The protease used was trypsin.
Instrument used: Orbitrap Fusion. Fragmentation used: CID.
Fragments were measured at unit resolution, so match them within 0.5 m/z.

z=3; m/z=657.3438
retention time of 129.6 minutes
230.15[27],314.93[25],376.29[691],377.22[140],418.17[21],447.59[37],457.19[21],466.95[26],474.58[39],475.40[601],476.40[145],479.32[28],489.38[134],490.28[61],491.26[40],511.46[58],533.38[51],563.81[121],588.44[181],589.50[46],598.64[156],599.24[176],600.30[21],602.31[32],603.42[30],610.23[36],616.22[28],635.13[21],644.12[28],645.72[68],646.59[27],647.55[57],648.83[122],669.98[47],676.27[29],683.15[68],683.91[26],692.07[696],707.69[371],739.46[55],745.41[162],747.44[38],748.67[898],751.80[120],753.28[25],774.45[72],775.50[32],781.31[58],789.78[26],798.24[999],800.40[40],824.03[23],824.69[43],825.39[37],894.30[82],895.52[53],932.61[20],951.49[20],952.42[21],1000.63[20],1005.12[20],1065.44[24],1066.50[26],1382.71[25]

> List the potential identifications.
[+229.1629]-DFC[+57.0215]ELGNMDALVK[+229.1629], probability 99%

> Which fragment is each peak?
{"376.29": "y1", "377.22": "y1 isotope", "475.40": "y2", "533.38": "b7²⁺", "588.44": "y3", "589.50": "y3 isotope", "599.24": "b8²⁺", "692.07": "b10²⁺", "748.67": "b11²⁺", "774.45": "y5", "775.50": "y5 isotope", "781.31": "b4", "798.24": "b12²⁺", "894.30": "b5", "951.49": "b6", "1065.44": "b7", "1382.71": "b10"}

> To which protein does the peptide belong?
Protein kinase domain-containing protein (PAPYR_4638, A0ABQ8UJF3), residues 544 to 556.

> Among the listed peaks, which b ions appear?
b4, b5, b6, b7, b8, b10, b11 and b12.

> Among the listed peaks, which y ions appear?
y1, y2, y3 and y5.